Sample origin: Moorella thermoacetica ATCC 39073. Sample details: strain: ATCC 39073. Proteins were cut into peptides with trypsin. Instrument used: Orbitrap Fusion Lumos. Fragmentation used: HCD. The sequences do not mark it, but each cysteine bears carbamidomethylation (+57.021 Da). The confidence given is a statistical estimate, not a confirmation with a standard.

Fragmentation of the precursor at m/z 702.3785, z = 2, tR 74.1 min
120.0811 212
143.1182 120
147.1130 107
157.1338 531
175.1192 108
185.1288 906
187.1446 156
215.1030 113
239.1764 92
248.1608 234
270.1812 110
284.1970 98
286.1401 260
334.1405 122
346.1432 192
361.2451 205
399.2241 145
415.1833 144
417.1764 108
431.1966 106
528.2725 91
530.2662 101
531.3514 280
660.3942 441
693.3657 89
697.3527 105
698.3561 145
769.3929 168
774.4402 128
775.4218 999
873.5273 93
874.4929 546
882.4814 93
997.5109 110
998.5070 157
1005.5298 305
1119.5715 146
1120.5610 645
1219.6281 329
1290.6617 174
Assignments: y1 +K 147.1130 | y2 +T 248.1608 | y3 +I 361.2451 | y5 +GL 531.3514 | y6 +E 660.3942 | y7 +N[Deamidated] 775.4218 | y8 +V 874.4929 | y9 +M 1005.5298 | y10 +D 1120.5610 | y11 +V 1219.6281 | y12 +A 1290.6617 | b2 +IA 185.1288 | b3 +V 284.1970 | b4 +D 399.2241 | b5 +M 530.2662 | a2 157.1338 | p-18^2 693.3657 | int. VD 215.1030 | int. AVD 286.1401 | int. VDM 346.1432 | int. N[Deamidated]EGL 415.1833
Peptide matches:
  IAVDMVN[Deamidated]EGLITK 99%
Modified residues: deamidation on N7
Calculated mass: 1402.7378 Da
Matched intensity: 74%
Cleavages seen: 11 of 12
Neutral mass: 1402.742 Da